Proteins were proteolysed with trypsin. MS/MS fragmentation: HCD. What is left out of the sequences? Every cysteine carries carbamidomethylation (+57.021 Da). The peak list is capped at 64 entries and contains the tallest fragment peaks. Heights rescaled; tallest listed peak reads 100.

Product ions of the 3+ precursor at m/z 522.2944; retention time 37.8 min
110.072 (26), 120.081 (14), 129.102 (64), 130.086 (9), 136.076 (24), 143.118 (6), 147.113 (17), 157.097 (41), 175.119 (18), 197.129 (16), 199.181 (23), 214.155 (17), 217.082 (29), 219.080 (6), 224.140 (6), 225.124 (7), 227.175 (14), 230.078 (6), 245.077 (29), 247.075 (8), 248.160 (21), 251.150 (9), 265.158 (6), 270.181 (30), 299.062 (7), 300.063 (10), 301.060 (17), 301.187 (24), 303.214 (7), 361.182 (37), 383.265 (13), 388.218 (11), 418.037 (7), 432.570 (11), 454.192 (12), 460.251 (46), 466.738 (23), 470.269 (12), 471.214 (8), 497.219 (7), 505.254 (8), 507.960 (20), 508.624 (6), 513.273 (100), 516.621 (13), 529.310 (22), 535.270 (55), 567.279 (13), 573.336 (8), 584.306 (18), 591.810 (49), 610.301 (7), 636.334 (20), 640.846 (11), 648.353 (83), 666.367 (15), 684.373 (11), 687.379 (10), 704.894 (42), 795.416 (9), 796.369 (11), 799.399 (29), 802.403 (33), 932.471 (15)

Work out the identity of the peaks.
- 648.353: y10(2+)
- 129.102: a1
- 535.270: y8(2+)
- 591.810: y9(2+)
- 704.894: y11(2+)
- 157.097: b1
- 270.181: b2
- 110.072: imm(H)
- 199.181: internal IL-CO
- 466.738: y7(2+)
- 529.310: y4
- 147.113: y1
- 932.471: y7
- 666.367: y5
- 227.175: internal IL
- 383.265: b3
- 516.621: prec-NH3(3+)
- 470.269: y11(3+)
- 432.570: y10(3+)
- 251.150: internal LH
- 795.416: y6
- 130.086: y1-NH3
- 303.214: y2
- 265.158: y4(2+)

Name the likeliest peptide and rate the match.
[Carbamyl]-LILLHHEHPERK, 99%